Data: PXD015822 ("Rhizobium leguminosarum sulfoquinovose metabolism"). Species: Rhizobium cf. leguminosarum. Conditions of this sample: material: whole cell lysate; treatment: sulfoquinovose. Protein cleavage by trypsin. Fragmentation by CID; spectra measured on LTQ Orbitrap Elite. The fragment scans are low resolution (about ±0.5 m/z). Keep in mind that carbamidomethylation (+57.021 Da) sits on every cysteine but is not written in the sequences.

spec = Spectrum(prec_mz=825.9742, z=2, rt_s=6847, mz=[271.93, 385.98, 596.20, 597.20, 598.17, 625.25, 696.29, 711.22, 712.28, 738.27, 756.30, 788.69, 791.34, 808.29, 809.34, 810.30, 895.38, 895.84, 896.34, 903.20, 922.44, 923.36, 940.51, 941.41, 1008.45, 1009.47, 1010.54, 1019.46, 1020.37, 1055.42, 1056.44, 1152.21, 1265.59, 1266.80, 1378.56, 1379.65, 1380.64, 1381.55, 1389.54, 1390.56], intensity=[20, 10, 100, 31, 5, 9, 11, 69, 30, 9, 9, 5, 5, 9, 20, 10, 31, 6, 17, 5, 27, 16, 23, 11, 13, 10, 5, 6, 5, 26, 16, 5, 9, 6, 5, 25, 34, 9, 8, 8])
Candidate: LTVTDLLALDPLNPR
ID confidence: 0.99
Could also be: none in contention
Mods: none; Formula: C74H127N19O23; Theoretical neutral mass: 1649.9352 Da; Error: -0.8 ppm; Intensity explained: 77%; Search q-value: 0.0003; Measured neutral mass: 1649.934 Da; Residues whose order the peaks leave open: L1-L6, A8-L9, P11-L12, P14-R15
Explained peaks: y2 at 271.93, y3 at 385.98, y5 at 596.20, y6 at 711.22, y8 at 895.38, y9 at 1008.45, b7 at 756.30, b9 at 940.51, b10 at 1055.42, b12 at 1265.59, b13 at 1379.65, b6-H2O at 625.25, b7-H2O at 738.27, b8-H2O at 809.34, b9-H2O at 922.44, y5 M+1 at 597.20, y6 M+1 at 712.28, b8-H2O M+1 at 810.30, b9-H2O M+1 at 923.36, b9 M+1 at 941.41, y9 M+1 at 1009.47, b10 M+1 at 1056.44